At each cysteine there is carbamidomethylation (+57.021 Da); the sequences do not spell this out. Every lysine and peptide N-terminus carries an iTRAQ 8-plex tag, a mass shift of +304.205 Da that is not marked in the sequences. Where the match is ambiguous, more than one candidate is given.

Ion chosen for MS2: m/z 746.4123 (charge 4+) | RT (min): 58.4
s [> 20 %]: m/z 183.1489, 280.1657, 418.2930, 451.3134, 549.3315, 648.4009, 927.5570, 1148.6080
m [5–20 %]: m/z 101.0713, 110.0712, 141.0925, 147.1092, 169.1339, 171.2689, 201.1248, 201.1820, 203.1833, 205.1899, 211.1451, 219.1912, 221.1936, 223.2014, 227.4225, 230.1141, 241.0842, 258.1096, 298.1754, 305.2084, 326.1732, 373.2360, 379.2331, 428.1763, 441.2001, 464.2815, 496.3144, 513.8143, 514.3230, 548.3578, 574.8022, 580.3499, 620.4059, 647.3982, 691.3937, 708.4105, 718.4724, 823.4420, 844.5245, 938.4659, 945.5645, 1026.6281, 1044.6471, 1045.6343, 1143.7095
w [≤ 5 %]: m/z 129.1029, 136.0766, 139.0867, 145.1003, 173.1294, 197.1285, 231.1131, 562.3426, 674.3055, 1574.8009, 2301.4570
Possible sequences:
1) LMVPVTVVFTQESVPLDDQEK	almost certain
Formula: C120[13C]14H220N30[15N]2O41S
Calculated monoisotopic mass: 2981.6245 Da
Intensity explained: 62%
Precursor neutral mass: 2981.620 Da
Peak assignments:
| m/z | ion |
|---|---|
| 101.0713 | Imm-Q |
| 169.1339 | internal VP-CO |
| 197.1285 | internal VP |
| 231.1131 | internal MV |
| 280.1657 | internal PVT-H2O |
| 298.1754 | internal PVT |
| 305.2084 | whole tag |
| 418.2930 | b1 |
| 451.3134 | y1 |
| 549.3315 | b2 |
| 562.3426 | y2-H2O |
| 574.8022 | y7 2+ |
| 580.3499 | y2 |
| 620.4059 | a3 |
| 648.4009 | b3 |
| 691.3937 | y3-NH3 |
| 708.4105 | y3 |
| 823.4420 | y4 |
| 844.5245 | b5 |
| 927.5570 | b6-H2O |
| 938.4659 | y5 |
| 945.5645 | b6 |
| 1026.6281 | b7-H2O |
| 1044.6471 | b7 |
| 1143.7095 | b8 |
| 1148.6080 | y7 |
| 1574.8009 | y11-NH3 |

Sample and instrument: organism=Capra hircus. Experimental condition: strain: Anhui white goat; material: ovary; itraq mix: prepubertal and pubertal ovaries. Enzyme: trypsin. Spectrometer: Q Exactive HF.